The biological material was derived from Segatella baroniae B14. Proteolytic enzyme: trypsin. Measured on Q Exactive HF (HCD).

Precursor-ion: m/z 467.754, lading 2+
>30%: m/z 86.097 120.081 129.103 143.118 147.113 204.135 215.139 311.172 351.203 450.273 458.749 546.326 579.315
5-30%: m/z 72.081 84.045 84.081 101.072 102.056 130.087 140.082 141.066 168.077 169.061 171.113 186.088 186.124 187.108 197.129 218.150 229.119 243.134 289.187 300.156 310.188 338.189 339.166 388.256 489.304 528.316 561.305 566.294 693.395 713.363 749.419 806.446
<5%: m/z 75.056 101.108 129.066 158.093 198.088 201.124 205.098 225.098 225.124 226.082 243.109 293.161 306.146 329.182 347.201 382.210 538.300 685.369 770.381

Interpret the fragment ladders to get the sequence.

The neutral mass of the precursor (m/z 467.754, 2+) is 933.493 Da.

y series, C-terminal end first, starting from the mass of water plus a proton (19.018):
y1 147.113: +128.095 = K
y2 204.135: +57.022 = G
y3 351.203: +147.068 = F
y4 450.273: +99.070 = V
y5 579.315: +129.042 = E
y7 749.419: +170.104 = a gap (could be A + V, or G + L/I, in either order)
y8 806.446: +57.027 = G
Step from the last y ion to MH+: 128.05 = Q

The b-ion series, read from the N-terminus, with a start of 1.007 (one proton):
b2 186.088: +185.081 = a gap (could be A + N, or G + Q, in either order)
b3 243.109: +57.021 = G

Between the cleavages of b 243.109 and y 579.315, by the precursor mass: 113.08 = L/I

QGGIEVFGK is the matched peptide, and its calculated mass is 933.492 Da. The steps do not tell L from I, so the letters chosen there are not shown by the ladders.

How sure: 99%
Identified fragments: F immonium (120.08), L/I immonium (86.10), y2 (204.14), y3 (351.20), precursor-H2O 2+ (458.75), y5 (579.32), int GI-CO (143.12), y1-H2O (129.10), y1 (147.11), y4 (450.27), b6-H2O (566.29), E-H2O immonium (84.05), K-NH3 immonium (84.08), b4-NH3 (339.17), y2-H2O (186.12), y5-H2O (561.31), y1-NH3 (130.09), a1 (101.07), b2-NH3 (169.06), V immonium (72.08), b2-H2O (168.08), int GI (171.11), b7-H2O (713.36), y7 (749.42), int GIE (300.16), y8 (806.45), E immonium (102.06), b2 (186.09), int EV (229.12), y2-NH3 (187.11), int FG (205.10), int EV-CO (201.12), b3 (243.11), b3-NH3 (226.08), b3-H2O (225.10), a2 (158.09), b8-H2O (770.38), K immonium (101.11)
Likely co-fragmented peptide: ELFGTVAAK/2 at m/z 468.26, with y2 (218.15), b2 (243.13), y3 (289.19), y4 (388.26), y5 (489.30), y6 (546.33), y7 (693.40)